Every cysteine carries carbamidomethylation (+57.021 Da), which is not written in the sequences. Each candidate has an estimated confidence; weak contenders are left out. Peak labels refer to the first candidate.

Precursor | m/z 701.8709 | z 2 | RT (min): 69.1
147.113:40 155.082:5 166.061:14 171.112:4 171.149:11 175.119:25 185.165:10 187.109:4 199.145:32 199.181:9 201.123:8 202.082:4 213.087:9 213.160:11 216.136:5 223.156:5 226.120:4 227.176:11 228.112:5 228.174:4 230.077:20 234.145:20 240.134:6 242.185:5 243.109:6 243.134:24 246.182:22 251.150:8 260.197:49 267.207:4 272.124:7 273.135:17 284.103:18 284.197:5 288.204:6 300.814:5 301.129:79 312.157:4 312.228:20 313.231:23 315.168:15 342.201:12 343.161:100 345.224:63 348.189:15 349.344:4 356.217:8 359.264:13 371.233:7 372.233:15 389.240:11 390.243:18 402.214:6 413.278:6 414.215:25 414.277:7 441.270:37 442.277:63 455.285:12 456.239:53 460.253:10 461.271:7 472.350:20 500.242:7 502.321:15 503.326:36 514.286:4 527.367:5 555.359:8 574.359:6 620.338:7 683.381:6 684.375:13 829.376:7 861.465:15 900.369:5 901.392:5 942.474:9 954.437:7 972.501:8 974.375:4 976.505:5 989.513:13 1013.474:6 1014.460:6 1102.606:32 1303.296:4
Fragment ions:
  147.113 y1+
  234.145 y2+
  348.189 y3+
  461.271 y4+
  574.359 y5+
  861.465 y8+
  989.513 y9+
  1102.606 y10+
  620.338 y11++
  301.129 b2+
  414.215 b3+
  829.376 b7+
  942.474 b8+
  216.136 y2-H2O+
  972.501 y9-NH3+
  273.135 a2+
  315.168 int. LNS
  356.217 int. ELL
Top candidate: YHLQSAELLNSK
Est. probability: 99%
Lower-ranked matches: nothing close
Modifications: none | Molecular formula: C62H99N17O20 | Precursor mass error: +1.4 ppm | Matched intensity: 25% | Bonds covered: 9 of 11 | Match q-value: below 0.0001 | From protein: BAR/IMD domain-containing adapter protein 2-like 1 (Baiap2l1, Q3KR97) | Location: 210-221

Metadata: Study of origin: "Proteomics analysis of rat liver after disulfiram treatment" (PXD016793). Species of origin: Rattus norvegicus. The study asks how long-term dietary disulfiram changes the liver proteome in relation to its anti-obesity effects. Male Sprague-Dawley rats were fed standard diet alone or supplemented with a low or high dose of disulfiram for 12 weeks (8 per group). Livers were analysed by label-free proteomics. Recorded for this sample: strain: Sprague-Dawley; material: liver; treatment: disulfiram; dose: 100 mg/kg body weight; medium: standard diet; time: 12 weeks. Proteins were proteolysed with trypsin. MS/MS on Q Exactive, fragmentation by HCD.